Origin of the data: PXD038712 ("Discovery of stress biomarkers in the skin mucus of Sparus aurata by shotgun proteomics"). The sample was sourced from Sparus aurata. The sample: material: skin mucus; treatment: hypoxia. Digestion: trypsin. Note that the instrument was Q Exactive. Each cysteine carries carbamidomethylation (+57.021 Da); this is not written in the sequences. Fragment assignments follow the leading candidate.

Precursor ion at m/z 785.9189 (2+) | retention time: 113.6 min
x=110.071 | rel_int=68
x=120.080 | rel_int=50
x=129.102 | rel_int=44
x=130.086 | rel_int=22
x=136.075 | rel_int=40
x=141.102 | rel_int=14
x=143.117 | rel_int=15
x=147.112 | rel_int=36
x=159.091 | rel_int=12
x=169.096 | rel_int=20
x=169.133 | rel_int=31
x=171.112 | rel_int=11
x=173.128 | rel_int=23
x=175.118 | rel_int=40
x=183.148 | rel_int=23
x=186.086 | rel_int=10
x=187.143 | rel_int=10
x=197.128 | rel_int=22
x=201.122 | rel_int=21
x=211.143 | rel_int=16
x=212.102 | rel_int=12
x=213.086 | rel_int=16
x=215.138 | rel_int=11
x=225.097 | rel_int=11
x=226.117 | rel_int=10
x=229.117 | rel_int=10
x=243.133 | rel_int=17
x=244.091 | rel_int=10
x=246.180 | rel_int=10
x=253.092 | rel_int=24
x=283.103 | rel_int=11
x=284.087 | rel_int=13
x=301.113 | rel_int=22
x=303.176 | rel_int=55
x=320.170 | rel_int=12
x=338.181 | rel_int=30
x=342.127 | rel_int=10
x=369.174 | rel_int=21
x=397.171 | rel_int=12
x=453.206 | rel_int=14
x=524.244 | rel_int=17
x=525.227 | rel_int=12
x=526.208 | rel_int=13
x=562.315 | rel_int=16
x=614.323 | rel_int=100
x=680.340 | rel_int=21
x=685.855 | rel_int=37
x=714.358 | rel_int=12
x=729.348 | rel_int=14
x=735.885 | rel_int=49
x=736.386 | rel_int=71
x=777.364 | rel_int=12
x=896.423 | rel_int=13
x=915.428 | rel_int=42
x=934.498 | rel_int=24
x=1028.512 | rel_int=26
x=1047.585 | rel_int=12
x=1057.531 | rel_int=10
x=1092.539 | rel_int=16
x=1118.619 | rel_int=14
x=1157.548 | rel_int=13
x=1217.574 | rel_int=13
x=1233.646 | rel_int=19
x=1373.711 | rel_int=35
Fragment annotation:
147.11 → y1
246.18 → y2
562.32 → y5
934.50 → y8
1047.59 → y9
1118.62 → y10
1233.65 → y11
685.86 → y12(2+)
201.12 → b2
338.18 → b3
453.21 → b4
524.24 → b5
896.42 → b8
129.10 → y1-18
130.09 → y1-17
320.17 → b3-18
173.13 → a2
110.07 → immonium H
Likeliest peptide: SLHDALCVLSQTVK
Assignment confidence: 0.99
PTMs: only the fixed ones
Formula: C67H115N19O22S
Calculated mass: 1569.8185 Da
Precursor mass error: +3.0 ppm
Matched intensity: 29%
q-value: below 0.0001
Protein: T-complex protein 1 subunit beta (CCT2, A0A671W8P1)
Location: 389-402
Protein's organism: Sparus aurata
Observed mass: 1569.823 Da
Order not fixed by the main ion series: S1-L2, C7-V8, S10-T12